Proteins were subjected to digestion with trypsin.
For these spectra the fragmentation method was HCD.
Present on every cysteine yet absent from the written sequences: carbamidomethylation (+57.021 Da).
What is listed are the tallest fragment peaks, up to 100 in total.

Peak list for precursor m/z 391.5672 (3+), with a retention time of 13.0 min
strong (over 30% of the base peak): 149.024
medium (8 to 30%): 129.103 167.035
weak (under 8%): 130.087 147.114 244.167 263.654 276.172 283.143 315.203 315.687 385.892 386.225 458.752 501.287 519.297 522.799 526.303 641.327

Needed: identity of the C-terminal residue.
Lysine, symbol K.

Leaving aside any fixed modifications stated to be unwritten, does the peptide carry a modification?
No.

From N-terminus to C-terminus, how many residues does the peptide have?
A total of 10 residues.

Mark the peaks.
147.114 → y1
244.167 → y2
315.203 → y3
526.303 → y5
263.654 → y5 2+
641.327 → y6
458.752 → y8 2+
522.799 → y9 2+
129.103 → b2 2+
130.087 → y1-NH3
315.687 → b5-NH3 2+
385.892 → precursor-NH3 3+
283.143 → PNA internal
519.297 → KFKD internal
386.225 → precursor-NH3 3+ isotope

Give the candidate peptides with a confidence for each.
KKFKDPNAPK (confidence 99%)

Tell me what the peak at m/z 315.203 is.
Ion: y3. m/z: 315.203. Corresponds to the last 3 residues (APK), charge 1+.

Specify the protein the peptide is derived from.
High mobility group protein B1 (HMGB1, P09429), residues 87 to 96 (other genes whose proteins hold it: 2).

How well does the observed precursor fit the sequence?
Calc. m/z 391.5644, error +7.2 ppm.

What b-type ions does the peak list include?
b2.